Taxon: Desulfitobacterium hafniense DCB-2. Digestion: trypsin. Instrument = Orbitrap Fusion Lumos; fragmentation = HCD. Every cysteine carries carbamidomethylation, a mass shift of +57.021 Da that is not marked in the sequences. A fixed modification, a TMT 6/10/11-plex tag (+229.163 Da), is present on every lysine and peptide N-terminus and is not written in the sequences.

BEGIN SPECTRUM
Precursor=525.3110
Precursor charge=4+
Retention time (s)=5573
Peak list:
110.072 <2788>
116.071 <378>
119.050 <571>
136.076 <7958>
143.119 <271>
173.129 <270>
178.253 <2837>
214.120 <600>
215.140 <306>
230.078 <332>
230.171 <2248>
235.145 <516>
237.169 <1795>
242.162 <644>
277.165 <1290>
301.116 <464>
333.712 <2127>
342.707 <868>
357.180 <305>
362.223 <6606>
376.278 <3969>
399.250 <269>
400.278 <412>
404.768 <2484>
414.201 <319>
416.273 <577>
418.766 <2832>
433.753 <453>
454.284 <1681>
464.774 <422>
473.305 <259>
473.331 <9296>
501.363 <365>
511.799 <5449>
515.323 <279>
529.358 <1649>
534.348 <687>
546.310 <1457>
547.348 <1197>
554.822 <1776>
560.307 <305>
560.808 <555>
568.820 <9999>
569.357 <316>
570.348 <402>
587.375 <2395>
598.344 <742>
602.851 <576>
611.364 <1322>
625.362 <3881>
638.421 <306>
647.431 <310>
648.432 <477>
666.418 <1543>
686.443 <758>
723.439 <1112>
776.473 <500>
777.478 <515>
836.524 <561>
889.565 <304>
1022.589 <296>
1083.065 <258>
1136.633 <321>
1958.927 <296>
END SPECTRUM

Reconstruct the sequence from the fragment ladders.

From precursor m/z 525.3110 and charge 4+, the neutral mass comes to 2097.215 Da.

y fragments, read from the C-terminus, starting with one water and one proton (19.018):
y1 376.278: +357.260 = K(+229.16)
y2 473.331: +97.053 = P
y3 587.375: +114.044 = N
y4 686.443: +99.068 = V
Difference between MH+ and the last y ion: 1411.78 = a gap, not read here

Reading from the N-terminal end, the b series starts at a proton (1.007):
b2 416.273: +415.266 = a gap that could be S + V, after taking off the terminal +229.16
b3 529.358: +113.085 = L/I
b4 666.418: +137.060 = H
b5 723.439: +57.021 = G
b6 836.524: +113.085 = L/I
b? 1022.589: +186.065 = a gap that could be W, or A + D, or E + G
b? 1136.633: +114.044 = N

Across the two ladders, b 1136.633 to the complement of y 686.443: 276.15 = a gap that could be L/I + Y

Partial sequence: [gap 415.266]LHGL[gap 186.065]N[gap 276.15]VNPK. I and L are not distinguished.

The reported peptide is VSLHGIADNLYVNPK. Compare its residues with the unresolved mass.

- [+229.1629]-VS: calculated 415.263, observed 415.266
- AD: calculated 186.064, observed 186.065
- LY: calculated 276.147, observed 276.15
Its calculated mass is 2097.199 Da, and the precursor gives 2097.215.

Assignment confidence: very high, 99%
Annotation:
  110.072 immonium H
  136.076 immonium Y
  214.120 internal-VN
  230.078 internal-DN
  230.171 cleaved tag
  237.169 y2++
  301.116 internal-ADN
  333.712 b4++
  357.180 internal-GIAD
  362.223 b5++
  376.278 y1
  414.201 internal-IADN
  416.273 b2
  418.766 b6++
  454.284 b7++
  473.331 y2
  501.363 a3
  511.799 b8++
  529.358 b3
  560.307 b9-NH3++
  568.820 b9++
  570.348 y3-NH3
  587.375 y3
  625.362 b10++
  638.421 a4
  666.418 b4
  686.443 y4
  723.439 b5
  836.524 b6
  1022.589 b8
  1136.633 b9